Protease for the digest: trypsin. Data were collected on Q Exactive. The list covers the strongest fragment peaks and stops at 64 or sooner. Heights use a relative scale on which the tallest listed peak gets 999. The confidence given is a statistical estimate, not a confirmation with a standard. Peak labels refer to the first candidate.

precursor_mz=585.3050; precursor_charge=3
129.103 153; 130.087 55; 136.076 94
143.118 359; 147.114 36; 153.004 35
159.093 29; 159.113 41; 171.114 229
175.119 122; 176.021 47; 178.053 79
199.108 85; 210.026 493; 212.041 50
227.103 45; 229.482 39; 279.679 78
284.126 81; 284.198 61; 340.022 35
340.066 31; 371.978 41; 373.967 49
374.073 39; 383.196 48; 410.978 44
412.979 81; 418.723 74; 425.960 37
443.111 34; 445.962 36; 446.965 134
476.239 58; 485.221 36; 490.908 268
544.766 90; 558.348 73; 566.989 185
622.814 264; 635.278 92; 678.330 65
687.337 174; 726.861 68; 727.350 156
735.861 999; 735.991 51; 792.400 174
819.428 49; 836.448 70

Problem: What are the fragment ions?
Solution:
175.119  y1 +R
558.348  y4 +LNR
279.679  y4(2+)
836.448  y6 +YD
418.723  y6(2+)
476.239  y7(2+) +D
544.766  y8(2+) +H
622.814  y10(2+) +GV
687.337  y11(2+) +E
735.861  y12(2+) +P
490.908  y12(3+)
792.400  y13(2+) +L
171.114  b2 +GI
284.198  b3 +L
678.330  y11-H2O(2+)
726.861  y12-H2O(2+)
727.350  y12-NH3(2+)
143.118  a2
199.108  internal PE-CO
227.103  internal PE
284.126  internal PEG
383.196  internal PEGV
635.278  internal PEGVHD
136.076  imm(Y)

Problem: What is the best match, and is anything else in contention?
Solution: GILPEGVHDYDLNRR, 99%